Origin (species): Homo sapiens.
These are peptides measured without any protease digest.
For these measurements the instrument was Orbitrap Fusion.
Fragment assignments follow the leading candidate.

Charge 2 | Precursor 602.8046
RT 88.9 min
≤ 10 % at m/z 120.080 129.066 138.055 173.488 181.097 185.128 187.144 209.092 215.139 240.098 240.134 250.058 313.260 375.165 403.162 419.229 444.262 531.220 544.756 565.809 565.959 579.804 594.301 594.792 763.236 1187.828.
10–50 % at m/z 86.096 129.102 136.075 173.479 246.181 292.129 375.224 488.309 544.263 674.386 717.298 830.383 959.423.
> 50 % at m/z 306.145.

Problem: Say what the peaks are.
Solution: 86.10 (Imm-L/I), 136.08 (Imm-Y), 240.10 (b2+), 246.18 (y2+), 292.13 (internal QY), 375.17 (a3+), 375.22 (y3+), 403.16 (b3+), 488.31 (y4+), 531.22 (b4+), 544.26 (b8++), 674.39 (y5+), 717.30 (b5+), 830.38 (b6+), 959.42 (b7+)

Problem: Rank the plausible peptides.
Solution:
1) [-17.0265]-QQYQWLEKV | 0.99

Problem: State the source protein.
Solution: Proteasome assembly chaperone 1 (PSMG1, O95456), residues 145 to 153.